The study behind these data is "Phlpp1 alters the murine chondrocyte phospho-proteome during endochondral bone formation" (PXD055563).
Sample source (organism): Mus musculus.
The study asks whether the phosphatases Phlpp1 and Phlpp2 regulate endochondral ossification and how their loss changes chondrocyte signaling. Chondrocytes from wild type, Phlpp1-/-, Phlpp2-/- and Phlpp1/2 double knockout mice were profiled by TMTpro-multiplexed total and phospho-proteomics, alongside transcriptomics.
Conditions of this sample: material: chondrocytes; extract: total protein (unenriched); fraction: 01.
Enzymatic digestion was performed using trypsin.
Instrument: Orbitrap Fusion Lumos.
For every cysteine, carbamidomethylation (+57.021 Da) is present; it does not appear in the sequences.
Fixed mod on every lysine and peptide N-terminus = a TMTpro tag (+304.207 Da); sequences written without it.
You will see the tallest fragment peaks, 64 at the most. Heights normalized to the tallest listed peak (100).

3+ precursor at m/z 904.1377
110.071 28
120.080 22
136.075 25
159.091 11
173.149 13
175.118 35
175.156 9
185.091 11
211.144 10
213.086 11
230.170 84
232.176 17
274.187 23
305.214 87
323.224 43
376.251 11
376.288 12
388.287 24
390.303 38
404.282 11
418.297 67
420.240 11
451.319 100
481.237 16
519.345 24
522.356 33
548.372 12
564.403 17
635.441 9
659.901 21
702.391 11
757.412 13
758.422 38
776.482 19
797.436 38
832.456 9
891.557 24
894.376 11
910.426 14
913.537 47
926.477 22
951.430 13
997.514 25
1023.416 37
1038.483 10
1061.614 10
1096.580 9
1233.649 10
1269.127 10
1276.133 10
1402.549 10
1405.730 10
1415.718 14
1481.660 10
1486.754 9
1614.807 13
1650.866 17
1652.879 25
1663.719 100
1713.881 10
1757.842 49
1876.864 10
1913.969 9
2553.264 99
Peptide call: LTYDEAVQACLNDGAQIAK with a sodium ion in place of a proton (+21.982 Da) (unlocalised)
Reliability: 90%
Other possibilities: n/a
Protein's organism: Mus musculus; Observed mass: 2709.391 Da
Fragment annotation:
m/z 136.08: imm(Y)
m/z 305.21: tag ion
m/z 390.30: a1
m/z 418.30: b1
m/z 451.32: y1
m/z 519.35: b2
m/z 522.36: y2
m/z 635.44: y3
m/z 797.44: b4
m/z 891.56: y6
m/z 926.48: b5
m/z 997.51: b6
m/z 1096.58: b7
m/z 1415.72: y10
m/z 1486.75: y11
m/z 1614.81: y12
m/z 1713.88: y13
m/z 1876.86: b14
m/z 1913.97: y15